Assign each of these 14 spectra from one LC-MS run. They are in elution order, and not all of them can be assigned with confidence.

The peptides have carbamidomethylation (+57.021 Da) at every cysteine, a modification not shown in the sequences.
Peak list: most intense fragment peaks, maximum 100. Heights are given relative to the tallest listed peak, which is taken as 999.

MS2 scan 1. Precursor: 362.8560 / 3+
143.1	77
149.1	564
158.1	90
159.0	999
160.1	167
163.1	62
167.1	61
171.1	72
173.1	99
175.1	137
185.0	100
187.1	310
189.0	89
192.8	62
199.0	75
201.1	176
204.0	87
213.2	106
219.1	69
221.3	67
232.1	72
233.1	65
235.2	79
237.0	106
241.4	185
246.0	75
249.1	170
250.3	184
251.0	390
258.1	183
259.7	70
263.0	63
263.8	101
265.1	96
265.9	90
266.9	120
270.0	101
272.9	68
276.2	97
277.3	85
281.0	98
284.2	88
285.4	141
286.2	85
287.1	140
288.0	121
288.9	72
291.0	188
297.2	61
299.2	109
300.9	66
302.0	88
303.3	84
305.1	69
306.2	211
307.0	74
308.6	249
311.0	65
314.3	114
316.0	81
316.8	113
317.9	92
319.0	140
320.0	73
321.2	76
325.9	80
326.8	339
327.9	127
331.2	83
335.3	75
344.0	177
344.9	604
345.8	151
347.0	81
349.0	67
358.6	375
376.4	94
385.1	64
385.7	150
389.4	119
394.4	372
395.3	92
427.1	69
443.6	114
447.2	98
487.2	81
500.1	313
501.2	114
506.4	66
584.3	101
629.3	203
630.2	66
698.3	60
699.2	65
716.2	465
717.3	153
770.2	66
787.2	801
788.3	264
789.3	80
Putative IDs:
1) LSVASEHSTR	98%
Bond coverage: 8 of 9
Assignments:
175.1 y1
276.2 y2
500.1 y4
629.3 y5
716.2 y6
358.6 y6^2+
787.2 y7
394.4 y7^2+
443.6 y8^2+
487.2 y9^2+
201.1 b2
258.1 y2-18
698.3 y6-18
699.2 y6-17
770.2 y7-17
173.1 a2
501.2 y4 iso1
630.2 y5 iso1
717.3 y6 iso1
788.3 y7 iso1

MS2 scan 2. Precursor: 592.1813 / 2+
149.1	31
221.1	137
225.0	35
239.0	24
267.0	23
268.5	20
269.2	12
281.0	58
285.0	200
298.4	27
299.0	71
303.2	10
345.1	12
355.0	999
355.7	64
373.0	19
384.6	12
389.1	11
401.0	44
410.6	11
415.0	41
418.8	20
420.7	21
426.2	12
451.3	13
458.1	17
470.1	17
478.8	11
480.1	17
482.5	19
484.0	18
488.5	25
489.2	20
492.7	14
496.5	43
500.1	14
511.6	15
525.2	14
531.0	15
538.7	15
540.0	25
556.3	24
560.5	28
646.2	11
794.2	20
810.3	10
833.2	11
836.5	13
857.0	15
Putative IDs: unidentified

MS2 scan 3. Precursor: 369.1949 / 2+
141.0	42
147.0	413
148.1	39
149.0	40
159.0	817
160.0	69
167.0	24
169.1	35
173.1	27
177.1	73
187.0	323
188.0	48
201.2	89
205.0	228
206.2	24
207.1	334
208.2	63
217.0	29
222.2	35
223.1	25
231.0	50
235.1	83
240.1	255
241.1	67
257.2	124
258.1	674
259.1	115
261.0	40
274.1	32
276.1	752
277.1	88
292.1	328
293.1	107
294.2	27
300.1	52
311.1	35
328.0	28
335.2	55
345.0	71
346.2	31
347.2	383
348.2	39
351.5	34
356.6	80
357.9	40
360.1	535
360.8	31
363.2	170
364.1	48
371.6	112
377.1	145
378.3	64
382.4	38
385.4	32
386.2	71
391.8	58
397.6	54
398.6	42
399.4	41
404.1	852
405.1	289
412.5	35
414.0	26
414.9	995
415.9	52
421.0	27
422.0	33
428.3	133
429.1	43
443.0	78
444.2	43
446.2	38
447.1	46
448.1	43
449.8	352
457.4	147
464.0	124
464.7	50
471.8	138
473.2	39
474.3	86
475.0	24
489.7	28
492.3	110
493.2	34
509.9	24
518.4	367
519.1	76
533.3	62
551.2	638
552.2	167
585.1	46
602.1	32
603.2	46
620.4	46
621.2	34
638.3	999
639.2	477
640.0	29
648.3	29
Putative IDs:
1) VSFGAEK	95%
Bond coverage: 6 of 6
Assignments:
147.0 y1
276.1 y2
347.2 y3
404.1 y4
551.2 y5
638.3 y6
187.0 b2
386.2 y4-18
169.1 b2-18
159.0 a2
363.2 a4
360.1 p-18^2+
405.1 y4 iso1
552.2 y5 iso1
639.2 y6 iso1

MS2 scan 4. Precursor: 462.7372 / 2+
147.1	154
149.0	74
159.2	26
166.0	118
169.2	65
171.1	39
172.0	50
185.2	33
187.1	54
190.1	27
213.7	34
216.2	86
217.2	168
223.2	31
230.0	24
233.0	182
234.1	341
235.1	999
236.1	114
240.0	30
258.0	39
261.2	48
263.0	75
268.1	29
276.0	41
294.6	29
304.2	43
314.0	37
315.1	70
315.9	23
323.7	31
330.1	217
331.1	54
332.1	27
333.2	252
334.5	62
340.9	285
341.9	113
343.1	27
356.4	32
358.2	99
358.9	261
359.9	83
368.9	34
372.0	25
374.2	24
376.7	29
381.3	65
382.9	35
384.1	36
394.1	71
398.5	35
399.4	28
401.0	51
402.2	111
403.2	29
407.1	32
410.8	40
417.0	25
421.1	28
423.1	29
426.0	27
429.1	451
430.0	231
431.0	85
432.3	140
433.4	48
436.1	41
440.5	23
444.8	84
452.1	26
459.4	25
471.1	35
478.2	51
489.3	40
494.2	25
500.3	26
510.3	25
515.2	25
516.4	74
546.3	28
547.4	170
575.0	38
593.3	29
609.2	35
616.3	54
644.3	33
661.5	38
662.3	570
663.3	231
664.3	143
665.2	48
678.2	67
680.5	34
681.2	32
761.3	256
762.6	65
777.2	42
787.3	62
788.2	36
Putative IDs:
1) YVDDVVSK	95%
Bond coverage: 7 of 7
Assignments:
147.1 y1
234.1 y2
333.2 y3
432.3 y4
547.4 y5
662.3 y6
761.3 y7
263.0 b2
216.2 y2-18
235.1 a2
433.4 y4 iso1
663.3 y6 iso1

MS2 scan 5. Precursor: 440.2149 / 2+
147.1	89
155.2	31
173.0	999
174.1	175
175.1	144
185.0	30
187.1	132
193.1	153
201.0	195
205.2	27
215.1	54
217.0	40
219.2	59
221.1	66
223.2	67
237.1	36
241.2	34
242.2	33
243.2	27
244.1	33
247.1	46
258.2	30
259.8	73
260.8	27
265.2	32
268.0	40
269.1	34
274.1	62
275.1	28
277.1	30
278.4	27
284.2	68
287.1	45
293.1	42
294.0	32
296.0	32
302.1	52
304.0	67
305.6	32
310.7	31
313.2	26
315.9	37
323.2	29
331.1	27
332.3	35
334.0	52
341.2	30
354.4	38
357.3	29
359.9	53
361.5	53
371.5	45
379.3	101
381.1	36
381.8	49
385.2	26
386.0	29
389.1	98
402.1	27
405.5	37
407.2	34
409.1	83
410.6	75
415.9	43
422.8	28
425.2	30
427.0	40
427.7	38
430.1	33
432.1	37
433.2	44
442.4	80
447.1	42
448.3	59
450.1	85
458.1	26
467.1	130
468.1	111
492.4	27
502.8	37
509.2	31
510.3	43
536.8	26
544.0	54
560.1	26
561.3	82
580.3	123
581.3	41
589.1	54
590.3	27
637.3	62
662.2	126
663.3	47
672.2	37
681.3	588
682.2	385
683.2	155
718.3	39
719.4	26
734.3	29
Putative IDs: not identified

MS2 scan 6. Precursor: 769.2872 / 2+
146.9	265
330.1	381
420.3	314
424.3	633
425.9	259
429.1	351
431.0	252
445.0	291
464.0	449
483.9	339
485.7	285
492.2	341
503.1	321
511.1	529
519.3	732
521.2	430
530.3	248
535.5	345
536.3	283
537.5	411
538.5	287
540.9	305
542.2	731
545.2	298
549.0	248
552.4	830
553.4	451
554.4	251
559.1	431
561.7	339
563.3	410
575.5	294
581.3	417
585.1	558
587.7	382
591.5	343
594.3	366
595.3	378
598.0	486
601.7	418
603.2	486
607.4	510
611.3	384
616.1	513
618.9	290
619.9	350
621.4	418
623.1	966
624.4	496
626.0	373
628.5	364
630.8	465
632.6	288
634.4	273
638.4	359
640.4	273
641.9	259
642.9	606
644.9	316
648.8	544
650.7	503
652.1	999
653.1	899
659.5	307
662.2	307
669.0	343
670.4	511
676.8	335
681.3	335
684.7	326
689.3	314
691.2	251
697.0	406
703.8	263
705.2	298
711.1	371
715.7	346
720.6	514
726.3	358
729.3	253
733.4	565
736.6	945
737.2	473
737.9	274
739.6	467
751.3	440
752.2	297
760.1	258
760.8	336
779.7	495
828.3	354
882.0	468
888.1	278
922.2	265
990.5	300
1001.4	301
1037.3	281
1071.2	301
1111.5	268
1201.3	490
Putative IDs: no peptide assigned

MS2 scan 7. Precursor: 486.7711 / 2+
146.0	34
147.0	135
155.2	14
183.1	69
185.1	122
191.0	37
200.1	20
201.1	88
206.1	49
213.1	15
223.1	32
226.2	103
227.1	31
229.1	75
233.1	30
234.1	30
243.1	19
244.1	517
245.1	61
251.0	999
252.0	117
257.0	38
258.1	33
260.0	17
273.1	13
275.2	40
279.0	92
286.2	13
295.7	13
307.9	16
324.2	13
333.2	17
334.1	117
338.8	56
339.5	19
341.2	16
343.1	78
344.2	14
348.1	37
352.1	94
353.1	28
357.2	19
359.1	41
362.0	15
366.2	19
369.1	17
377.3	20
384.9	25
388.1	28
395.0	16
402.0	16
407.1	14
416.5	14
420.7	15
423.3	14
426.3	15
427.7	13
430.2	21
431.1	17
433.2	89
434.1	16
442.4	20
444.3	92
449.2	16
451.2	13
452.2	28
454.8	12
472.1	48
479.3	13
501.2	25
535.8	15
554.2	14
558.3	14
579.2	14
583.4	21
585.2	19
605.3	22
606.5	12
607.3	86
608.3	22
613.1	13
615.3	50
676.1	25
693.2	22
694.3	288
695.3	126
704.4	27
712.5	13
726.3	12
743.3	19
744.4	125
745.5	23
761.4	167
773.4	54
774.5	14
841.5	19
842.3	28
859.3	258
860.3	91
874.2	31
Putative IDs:
1) IDENILQK	90%
2) LDENQLLK	5%
The evidence is split between these peptides.
Bond coverage: 7 of 7
Assignments (top candidate):
147.0 y1
275.2 y2
388.1 y3
501.2 y4
251.0 y4^2+
615.3 y5
744.4 y6
859.3 y7
430.2 y7^2+
229.1 b2
472.1 b4
842.3 y7-17
201.1 a2
745.5 y6 iso1
860.3 y7 iso1

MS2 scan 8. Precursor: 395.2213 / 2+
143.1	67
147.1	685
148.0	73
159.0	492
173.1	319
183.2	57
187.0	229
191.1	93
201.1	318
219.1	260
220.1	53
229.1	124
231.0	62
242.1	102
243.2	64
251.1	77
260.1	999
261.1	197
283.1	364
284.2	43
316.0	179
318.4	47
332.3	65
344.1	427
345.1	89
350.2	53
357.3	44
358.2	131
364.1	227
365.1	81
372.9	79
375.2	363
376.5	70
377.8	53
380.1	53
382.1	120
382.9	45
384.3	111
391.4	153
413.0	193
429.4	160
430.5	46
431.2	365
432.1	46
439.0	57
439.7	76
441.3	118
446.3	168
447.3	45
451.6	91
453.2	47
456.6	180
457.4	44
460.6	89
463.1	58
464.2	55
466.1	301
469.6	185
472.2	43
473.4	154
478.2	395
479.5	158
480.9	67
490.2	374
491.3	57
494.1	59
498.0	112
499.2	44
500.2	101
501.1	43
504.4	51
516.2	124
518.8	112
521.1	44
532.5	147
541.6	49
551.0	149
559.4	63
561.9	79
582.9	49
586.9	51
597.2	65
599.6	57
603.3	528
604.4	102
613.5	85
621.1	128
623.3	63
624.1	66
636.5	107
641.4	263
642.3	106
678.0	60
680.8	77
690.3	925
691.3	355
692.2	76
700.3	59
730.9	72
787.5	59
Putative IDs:
1) VSIDDLK	98%
Bond coverage: 6 of 6
Assignments:
147.1 y1
260.1 y2
375.2 y3
490.2 y4
603.3 y5
690.3 y6
187.0 b2
242.1 y2-18
358.2 y3-17
472.2 y4-18
159.0 a2
491.3 y4 iso1
604.4 y5 iso1
691.3 y6 iso1

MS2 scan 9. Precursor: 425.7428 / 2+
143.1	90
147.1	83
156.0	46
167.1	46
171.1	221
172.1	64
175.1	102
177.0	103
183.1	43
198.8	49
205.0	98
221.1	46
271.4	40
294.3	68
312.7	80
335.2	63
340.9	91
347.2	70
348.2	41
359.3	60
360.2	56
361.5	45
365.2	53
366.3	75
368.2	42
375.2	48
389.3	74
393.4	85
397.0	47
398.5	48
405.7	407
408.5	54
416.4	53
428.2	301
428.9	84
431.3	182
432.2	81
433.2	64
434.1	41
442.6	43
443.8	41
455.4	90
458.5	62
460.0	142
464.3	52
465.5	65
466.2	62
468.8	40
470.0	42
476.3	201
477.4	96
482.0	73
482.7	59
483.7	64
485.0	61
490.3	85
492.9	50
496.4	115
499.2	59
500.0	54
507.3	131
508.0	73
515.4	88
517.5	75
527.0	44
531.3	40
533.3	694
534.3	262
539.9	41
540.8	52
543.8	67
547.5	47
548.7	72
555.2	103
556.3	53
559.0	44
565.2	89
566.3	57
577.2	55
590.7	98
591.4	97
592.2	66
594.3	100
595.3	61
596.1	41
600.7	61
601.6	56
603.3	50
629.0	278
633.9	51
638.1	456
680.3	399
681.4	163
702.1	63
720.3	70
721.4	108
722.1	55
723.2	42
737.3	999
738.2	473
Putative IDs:
1) LGFGSTLR	90%
Bond coverage: 6 of 7
Assignments:
175.1 y1
389.3 y3
476.3 y4
533.3 y5
680.3 y6
340.9 y6^2+
737.3 y7
171.1 b2
375.2 b4
143.1 a2
534.3 y5 iso1
681.4 y6 iso1
738.2 y7 iso1

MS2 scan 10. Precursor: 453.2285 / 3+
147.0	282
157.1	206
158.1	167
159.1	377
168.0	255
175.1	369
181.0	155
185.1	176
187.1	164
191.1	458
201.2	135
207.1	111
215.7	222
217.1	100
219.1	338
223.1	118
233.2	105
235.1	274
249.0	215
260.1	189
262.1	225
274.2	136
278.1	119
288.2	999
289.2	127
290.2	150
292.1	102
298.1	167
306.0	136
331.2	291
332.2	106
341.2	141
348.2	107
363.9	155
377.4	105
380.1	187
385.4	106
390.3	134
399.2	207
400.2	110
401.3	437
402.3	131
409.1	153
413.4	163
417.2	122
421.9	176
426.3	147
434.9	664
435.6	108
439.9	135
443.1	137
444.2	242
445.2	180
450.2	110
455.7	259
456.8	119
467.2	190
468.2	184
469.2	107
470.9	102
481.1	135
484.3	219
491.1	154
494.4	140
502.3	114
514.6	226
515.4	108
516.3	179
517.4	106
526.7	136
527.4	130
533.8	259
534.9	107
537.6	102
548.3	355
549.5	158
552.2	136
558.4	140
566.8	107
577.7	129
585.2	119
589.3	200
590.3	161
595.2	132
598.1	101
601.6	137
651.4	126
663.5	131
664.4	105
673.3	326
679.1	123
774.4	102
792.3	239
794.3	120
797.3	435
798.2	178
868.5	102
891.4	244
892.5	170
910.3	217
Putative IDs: no confident match

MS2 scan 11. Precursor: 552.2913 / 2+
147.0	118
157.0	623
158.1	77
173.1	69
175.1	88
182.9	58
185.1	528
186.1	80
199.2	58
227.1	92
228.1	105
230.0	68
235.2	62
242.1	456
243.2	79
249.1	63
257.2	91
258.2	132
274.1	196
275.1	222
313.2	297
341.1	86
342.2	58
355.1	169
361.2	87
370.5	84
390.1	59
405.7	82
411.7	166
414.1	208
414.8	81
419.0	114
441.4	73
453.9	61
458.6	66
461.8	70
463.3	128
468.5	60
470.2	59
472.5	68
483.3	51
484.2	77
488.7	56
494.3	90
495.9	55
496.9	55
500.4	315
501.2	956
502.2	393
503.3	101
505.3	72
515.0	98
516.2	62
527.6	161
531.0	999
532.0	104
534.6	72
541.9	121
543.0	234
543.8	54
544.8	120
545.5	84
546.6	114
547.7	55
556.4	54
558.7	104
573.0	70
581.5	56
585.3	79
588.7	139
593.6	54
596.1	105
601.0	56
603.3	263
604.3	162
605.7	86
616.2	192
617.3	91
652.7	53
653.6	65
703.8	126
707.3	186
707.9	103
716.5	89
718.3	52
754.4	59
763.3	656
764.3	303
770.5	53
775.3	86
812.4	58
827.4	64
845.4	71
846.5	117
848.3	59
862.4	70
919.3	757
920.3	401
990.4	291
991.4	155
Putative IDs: no confident match

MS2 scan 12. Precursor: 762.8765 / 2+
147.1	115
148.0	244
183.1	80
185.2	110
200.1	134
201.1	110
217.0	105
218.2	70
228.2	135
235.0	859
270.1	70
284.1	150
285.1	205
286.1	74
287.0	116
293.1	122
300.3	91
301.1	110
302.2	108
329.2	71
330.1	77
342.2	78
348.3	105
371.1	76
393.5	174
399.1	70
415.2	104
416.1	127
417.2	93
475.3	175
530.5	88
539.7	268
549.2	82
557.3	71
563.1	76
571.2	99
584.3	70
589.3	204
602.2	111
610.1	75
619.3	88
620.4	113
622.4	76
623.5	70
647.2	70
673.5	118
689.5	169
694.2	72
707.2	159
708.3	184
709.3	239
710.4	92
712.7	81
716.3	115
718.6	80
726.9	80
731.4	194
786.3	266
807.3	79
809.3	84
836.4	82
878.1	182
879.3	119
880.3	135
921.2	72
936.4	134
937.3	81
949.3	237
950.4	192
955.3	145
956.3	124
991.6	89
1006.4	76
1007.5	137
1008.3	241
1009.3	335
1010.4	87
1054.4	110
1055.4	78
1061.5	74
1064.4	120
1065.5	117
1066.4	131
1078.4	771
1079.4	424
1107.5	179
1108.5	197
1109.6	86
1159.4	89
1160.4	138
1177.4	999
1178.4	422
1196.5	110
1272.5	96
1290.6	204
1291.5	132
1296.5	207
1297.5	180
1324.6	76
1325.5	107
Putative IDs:
1) KEEASQLYEVISE	80%
Assignments:
148.0 y1
235.0 y2
786.3 b7
949.3 b8
1078.4 b9
1177.4 b10
1290.6 b11
330.1 y3-18
1061.5 b9-17
1159.4 b10-18
1160.4 b10-17
1272.5 b11-18
1079.4 b9 iso1
1178.4 b10 iso1
1291.5 b11 iso1

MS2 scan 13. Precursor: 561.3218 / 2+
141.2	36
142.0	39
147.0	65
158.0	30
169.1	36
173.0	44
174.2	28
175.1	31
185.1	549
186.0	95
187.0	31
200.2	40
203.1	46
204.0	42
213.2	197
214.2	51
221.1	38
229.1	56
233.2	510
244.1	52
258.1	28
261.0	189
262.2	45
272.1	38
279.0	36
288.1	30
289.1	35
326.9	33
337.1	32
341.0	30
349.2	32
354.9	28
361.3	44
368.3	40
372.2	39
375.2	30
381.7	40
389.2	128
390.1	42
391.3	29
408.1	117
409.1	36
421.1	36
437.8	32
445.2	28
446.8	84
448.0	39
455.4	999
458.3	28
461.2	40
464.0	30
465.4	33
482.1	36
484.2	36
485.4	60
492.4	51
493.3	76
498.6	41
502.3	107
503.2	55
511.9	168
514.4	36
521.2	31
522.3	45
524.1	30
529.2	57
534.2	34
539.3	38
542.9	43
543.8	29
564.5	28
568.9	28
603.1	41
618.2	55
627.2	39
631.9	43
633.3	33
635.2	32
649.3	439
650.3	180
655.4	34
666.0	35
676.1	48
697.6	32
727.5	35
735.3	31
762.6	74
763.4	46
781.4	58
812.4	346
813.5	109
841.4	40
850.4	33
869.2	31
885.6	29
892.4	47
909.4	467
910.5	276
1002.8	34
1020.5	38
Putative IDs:
1) VLPYFLNQK	95%
Bond coverage: 7 of 8
Assignments:
147.0 y1
389.2 y3
502.3 y4
649.3 y5
812.4 y6
909.4 y7
455.4 y7^2+
511.9 y8^2+
213.2 b2
258.1 y2-17
892.4 y7-17
185.1 a2
390.1 y3 iso1
650.3 y5 iso1
813.5 y6 iso1
910.5 y7 iso1

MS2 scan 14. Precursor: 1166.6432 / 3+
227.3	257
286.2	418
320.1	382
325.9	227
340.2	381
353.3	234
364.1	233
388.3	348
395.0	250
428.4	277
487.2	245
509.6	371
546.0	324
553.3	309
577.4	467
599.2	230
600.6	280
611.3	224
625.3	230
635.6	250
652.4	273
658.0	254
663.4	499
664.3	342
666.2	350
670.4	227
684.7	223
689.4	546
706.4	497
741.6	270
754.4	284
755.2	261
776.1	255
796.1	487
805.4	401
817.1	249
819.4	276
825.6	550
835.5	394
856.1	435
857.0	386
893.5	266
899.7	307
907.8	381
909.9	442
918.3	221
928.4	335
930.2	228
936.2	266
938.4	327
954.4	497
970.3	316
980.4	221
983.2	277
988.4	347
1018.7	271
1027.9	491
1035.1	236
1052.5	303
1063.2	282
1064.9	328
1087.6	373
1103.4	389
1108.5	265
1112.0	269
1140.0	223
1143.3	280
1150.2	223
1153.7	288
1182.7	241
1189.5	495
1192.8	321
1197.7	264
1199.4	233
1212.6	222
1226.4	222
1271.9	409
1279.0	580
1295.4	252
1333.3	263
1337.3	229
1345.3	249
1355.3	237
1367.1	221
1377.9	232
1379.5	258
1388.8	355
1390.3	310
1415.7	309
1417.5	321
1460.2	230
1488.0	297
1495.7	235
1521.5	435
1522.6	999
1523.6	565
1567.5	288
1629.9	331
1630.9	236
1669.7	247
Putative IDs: unassigned

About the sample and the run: The sample under study is from Filifactor alocis. Proteins were digested with trypsin. Setup: Orbitrap Fusion, HCD. Fragment masses are of low resolution, good to about 0.5 m/z.